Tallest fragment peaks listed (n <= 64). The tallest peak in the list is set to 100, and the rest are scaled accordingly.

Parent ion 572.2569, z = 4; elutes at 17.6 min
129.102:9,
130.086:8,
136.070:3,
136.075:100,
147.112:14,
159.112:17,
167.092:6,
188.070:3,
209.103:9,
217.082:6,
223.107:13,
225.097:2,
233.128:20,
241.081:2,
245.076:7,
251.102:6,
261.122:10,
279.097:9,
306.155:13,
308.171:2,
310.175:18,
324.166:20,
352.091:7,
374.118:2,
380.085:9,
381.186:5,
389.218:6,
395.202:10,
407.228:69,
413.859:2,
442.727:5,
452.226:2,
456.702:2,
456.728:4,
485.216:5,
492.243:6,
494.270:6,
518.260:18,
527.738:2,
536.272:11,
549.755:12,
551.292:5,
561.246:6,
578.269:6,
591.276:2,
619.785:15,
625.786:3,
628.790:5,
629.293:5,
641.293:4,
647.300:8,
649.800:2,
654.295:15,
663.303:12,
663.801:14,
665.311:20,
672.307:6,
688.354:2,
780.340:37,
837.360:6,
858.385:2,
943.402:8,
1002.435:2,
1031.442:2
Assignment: SVHAVH[Carbamidomethyl]SHADGTSYDEEPYK (prob. 50%); alternatively SVHAVHSH[Carbamidomethyl]ADGTSYDEEPYK (prob. 15%)
Too few site-determining ions to place the modification firmly.
Annotation (best match): 129.102: y1-H2O; 130.086: y1-NH3; 136.075: imm. Y; 147.112: y1; 159.112: a2; 209.103: int HA; 217.082: int DE-CO; 223.107: int SY-CO; 225.097: int SH; 233.128: int PY-CO; 245.076: int DE; 251.102: int SY; 261.122: int PY; 279.097: int YD; 306.155: b3-H2O; 308.171: int VHA; 310.175: y2; 324.166: b3; 374.118: int DEE; 381.186: int VH[Carbamidomethyl]S; 389.218: y3-H2O; 395.202: b4; 407.228: y3; 452.226: int AVH[Carbamidomethyl]S; 456.728: b8++; 492.243: b9++; 494.270: b5; 518.260: y4-H2O; 536.272: y4; 549.755: b10++; 578.269: b11++; 619.785: b12-H2O++; 628.790: b12++; 629.293: b12++ isotope; 647.300: y5-H2O; 663.303: b13-H2O++; 663.801: b13-H2O++ isotope; 665.311: y5; 672.307: b13++; 688.354: b6; 780.340: y6; 943.402: y7

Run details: Sampled organism(s): Saccharomyces cerevisiae. Conditions of this sample: strain: BY4742 derivative; material: purified oligosaccharyltransferase complex; genotype: OST3 complex only (ost6 deletion, OST3 overexpression, OST4-1D4 tag); extract: tryptic peptides, EndoH deglycosylated. The protein sample was treated with trypsin for digestion. Run on Q Exactive, fragmented with HCD.